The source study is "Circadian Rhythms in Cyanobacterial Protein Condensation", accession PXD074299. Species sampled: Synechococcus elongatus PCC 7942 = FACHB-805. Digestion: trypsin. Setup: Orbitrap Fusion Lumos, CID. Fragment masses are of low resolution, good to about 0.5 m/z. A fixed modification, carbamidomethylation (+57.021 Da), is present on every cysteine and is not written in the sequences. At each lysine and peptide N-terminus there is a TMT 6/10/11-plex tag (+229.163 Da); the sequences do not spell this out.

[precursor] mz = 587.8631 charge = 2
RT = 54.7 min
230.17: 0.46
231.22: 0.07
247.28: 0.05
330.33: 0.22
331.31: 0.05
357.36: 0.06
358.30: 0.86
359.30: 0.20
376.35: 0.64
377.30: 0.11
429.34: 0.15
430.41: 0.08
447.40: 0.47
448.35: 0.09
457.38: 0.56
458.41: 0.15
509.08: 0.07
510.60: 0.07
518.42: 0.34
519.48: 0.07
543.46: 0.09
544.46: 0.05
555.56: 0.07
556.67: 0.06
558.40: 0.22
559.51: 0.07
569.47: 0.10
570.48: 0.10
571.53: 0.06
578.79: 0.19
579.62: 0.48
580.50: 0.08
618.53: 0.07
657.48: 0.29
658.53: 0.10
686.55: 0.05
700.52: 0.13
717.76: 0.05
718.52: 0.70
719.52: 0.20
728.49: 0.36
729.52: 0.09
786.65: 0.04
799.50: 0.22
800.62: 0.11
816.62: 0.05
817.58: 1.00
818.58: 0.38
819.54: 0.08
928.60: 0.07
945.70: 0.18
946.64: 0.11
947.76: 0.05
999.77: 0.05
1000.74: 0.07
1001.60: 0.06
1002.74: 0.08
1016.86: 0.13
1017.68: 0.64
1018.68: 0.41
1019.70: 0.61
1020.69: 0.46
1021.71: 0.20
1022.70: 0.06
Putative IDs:
#1 QVEAAAK (confidence 98%)
Modified residues: only the fixed ones
Molecular formula: C46[13C]8H93N11[15N]2O15
Calculated monoisotopic mass: 1173.7123 Da
Precursor error: -0.6 ppm
Intensity explained: 58%
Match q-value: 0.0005
Protein match: Long-chain acyl-[acyl-carrier-protein] reductase (Synpcc7942_1594, Q54765)
Location: 141-147
Organism: Synechococcus elongatus
Order not fixed by the main ion series: E3-A4
Fragment matches: 376.35 y1, 447.40 y2, 518.42 y3, 718.52 y5, 817.58 y6, 358.30 b1, 457.38 b2, 657.48 b4, 728.49 b5, 799.50 b6, 569.47 b3-NH3, 330.33 a1, 558.40 a3, 429.34 a2 or y2-H2O, 700.52 y5-H2O or a5, 578.79 p-H2O^2, 377.30 y1 M+1, 448.35 y2 M+1, 458.41 b2 M+1, 519.48 y3 M+1, 658.53 b4 M+1, 719.52 y5 M+1, 729.52 b5 M+1, 800.62 b6 M+1, 818.58 y6 M+1